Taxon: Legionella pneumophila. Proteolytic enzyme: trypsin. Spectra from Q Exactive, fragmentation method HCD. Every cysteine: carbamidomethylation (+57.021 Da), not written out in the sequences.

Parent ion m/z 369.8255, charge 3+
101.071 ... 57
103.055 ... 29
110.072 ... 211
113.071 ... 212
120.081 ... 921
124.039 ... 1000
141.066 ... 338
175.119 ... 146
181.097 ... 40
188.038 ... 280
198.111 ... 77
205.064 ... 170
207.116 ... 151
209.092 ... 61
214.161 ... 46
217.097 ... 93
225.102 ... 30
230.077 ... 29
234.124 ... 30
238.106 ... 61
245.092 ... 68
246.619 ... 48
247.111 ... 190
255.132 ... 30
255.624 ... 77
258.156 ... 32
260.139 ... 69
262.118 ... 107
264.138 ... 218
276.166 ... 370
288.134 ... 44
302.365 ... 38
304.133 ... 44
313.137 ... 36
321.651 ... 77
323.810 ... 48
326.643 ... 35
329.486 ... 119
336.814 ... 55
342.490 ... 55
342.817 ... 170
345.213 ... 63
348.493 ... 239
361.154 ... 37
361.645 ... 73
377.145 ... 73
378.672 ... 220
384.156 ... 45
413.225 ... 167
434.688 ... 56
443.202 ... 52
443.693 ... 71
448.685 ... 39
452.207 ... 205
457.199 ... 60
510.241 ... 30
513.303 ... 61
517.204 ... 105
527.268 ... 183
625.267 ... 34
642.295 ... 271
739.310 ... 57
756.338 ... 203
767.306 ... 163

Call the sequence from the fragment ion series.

The precursor, m/z 369.8255 with charge state 3+, has neutral mass 1106.455 Da.

y series, C-terminal residue first, counted from water plus a proton (19.018):
y1 175.119: +156.101 = R
y2 276.166: +101.047 = T
y3 413.225: +137.059 = H
y4 527.268: +114.043 = N
y5 642.295: +115.027 = D
y6 756.338: +114.043 = N
Last y ion to whole peptide (MH+): 351.12 = residues not identified by this step

The steps fix [gap 351.12]NDNHTR, where a mass stands for residues that they leave open.

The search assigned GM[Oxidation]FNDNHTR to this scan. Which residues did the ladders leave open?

- GM[Oxidation]F: calculated 351.125, observed 351.12
The peptide's calculated mass is 1106.456 Da.

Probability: 99%
Peak labels:
ion	m/z
imm. F	120.081
y2	276.166
b2-64	141.066
y5	642.295
parent-64^3	348.493
y6^2	378.672
y4^2	264.138
imm. H	110.072
y7^2	452.207
y6	756.338
y4	527.268
b2	205.064
y3	413.225
y3^2	207.116
y1	175.119
internal FN	262.118
b5-64	517.204
y3-18^2	198.111
y5^2	321.651
y4-17^2	255.624
internal FND	377.145
y7-17^2	443.693
y6-17	739.310
y7-18^2	443.202
b3-64	288.134
y5-17^2	313.137
y5-17	625.267
y2-18	258.156
internal FN-28	234.124
y4-17	510.241
y4-18^2	255.132
internal ND	230.077